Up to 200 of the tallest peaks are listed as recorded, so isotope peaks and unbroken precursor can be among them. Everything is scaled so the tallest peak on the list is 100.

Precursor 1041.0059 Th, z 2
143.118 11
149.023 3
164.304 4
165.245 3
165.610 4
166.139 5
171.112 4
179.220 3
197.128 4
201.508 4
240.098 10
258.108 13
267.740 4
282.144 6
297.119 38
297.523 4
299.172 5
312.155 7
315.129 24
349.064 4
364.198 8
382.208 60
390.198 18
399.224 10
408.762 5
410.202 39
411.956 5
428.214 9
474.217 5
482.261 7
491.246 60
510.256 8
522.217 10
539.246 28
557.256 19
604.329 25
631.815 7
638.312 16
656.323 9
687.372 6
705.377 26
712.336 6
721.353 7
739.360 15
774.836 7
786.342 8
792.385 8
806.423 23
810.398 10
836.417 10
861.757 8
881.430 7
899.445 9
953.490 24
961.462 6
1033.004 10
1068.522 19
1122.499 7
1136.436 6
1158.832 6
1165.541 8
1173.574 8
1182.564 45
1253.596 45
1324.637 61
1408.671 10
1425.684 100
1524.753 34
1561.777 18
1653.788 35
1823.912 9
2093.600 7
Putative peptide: EQGIEVTAANDFTTITNEK
Confidence: 99%
Molecular formula: C88H141N23O35
Error: +0.6 ppm
Bond coverage: 15 of 18
From protein: Arginine--tRNA ligase (argS, Q932F6)
Residues: 451-469
Protein's organism: Staphylococcus aureus
Precursor neutral mass: 2079.997 Da
Residues the ladder does not order: E1-Q2, N17-K19
Fragment assignments: y3 = 390.198 | y4 = 491.246 | y5 = 604.329 | y6 = 705.377 | y7 = 806.423 | y8 = 953.490 | y9 = 1068.522 | y10 = 1182.564 | y11 = 1253.596 | y12 = 1324.637 | y13 = 1425.684 | y14 = 1524.753 | y15 = 1653.788 | y17 = 1823.912 | b2 = 258.108 | b3 = 315.129 | b4 = 428.214 | b5 = 557.256 | b6 = 656.323 | b9 = 899.445 | y4-NH3 = 474.217 | y6-H2O = 687.372 | y10-NH3 = 1165.541 | b2-H2O = 240.098 | b3-H2O = 297.119 | b4-H2O = 410.202 | b5-H2O = 539.246 | b6-H2O = 638.312 | b7-H2O = 739.360 | b8-H2O = 810.398 | b9-H2O = 881.430 | GI-CO internal = 143.118 | GI internal = 171.112 | QGI internal = 299.172 | GIEV internal = 399.224

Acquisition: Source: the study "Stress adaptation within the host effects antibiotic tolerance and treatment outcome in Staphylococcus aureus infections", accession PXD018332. Sample from Staphylococcus aureus. Insoluble protein fraction digested with trypsin by microwave-assisted digestion (60°C, 30 min), dried, dissolved in 0.1% formic acid; nanoAcquity UPLC coupled to Q Exactive, HCD fragmentation. Recorded for this sample: extract: insoluble protein fraction, trypsin digest. Proteolysis: trypsin. MS instrument: Q Exactive.